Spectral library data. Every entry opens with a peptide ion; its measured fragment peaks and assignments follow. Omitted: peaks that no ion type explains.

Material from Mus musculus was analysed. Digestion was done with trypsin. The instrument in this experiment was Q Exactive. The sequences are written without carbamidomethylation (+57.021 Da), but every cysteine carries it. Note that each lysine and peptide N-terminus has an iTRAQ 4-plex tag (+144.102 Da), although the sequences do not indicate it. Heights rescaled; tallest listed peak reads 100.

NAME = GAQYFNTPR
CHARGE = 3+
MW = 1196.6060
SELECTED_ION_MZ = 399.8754
m/z	Relative [%]	assignment
120.081	100.0	imm(F)
136.076	76.7	imm(Y)
487.262	38.5	y4
175.119	32.3	y1
255.145	28.3	y2-NH3
273.167	26.7	b2
373.234	23.6	a3
536.295	16.7	a4
272.171	16.3	y2
564.290	14.2	b4
470.235	13.7	y4-NH3
158.092	13.0	y1-NH3
469.251	10.6	y4-H2O
634.331	9.3	y5
202.130	9.2	b1
145.108	9.1	intact tag
245.172	8.3	a2
174.134	3.0	a1
547.261	2.9	b4-NH3
617.304	2.8	y5-NH3
112.087	2.5	imm(R-NH3)
Match confidence: 0.99